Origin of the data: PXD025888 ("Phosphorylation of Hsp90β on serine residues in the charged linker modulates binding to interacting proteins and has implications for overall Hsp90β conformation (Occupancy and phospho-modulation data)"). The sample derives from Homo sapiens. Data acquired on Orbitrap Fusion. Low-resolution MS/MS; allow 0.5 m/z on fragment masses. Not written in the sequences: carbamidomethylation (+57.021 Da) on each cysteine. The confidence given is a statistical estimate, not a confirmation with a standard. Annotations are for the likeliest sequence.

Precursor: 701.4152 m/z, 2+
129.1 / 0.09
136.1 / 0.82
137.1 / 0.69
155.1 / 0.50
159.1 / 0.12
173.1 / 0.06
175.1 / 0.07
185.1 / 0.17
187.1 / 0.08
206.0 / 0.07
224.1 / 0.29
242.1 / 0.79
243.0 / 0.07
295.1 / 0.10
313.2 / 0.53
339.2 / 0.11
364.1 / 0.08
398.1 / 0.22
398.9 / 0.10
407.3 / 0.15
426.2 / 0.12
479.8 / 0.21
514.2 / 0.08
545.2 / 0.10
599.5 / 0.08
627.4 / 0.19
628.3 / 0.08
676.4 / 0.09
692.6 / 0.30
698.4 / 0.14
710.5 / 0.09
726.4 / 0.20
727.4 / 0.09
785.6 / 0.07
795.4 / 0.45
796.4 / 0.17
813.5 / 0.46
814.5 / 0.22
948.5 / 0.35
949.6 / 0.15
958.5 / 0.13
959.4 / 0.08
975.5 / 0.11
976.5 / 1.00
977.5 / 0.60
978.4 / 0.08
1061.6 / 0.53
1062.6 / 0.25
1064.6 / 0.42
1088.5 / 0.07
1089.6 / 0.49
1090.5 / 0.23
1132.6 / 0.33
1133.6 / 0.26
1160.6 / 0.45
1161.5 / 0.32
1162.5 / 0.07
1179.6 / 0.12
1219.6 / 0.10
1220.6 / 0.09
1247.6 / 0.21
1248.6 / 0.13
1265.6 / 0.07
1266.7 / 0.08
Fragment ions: 155.1 = y1; 242.1 = y2; 313.2 = y3; 426.2 = y4; 676.4 = y6; 514.2 = b4; 627.4 = b5; 726.4 = b6; 813.5 = b7; 407.3 = b7²⁺; 976.5 = b8; 1089.6 = b9; 1160.6 = b10; 1247.6 = b11; 224.1 = y2-H2O; 295.1 = y3-H2O; 795.4 = b7-H2O; 958.5 = b8-H2O; 339.2 = a3; 599.5 = a5; 698.4 = a6; 692.6 = precursor-H2O²⁺; 136.1 = imm(Y); 628.3 = b5 iso1; 727.4 = b6 iso1; 814.5 = b7 iso1; 959.4 = b8-H2O iso1; 977.5 = b8 iso1; 1090.5 = b9 iso1; 1161.5 = b10 iso1; 1248.6 = b11 iso1
ID: R(+10)LSFLVSYIASK(+8)
Assignment confidence: 99%
Share of listed intensity explained: 63%
Taxon: Homo sapiens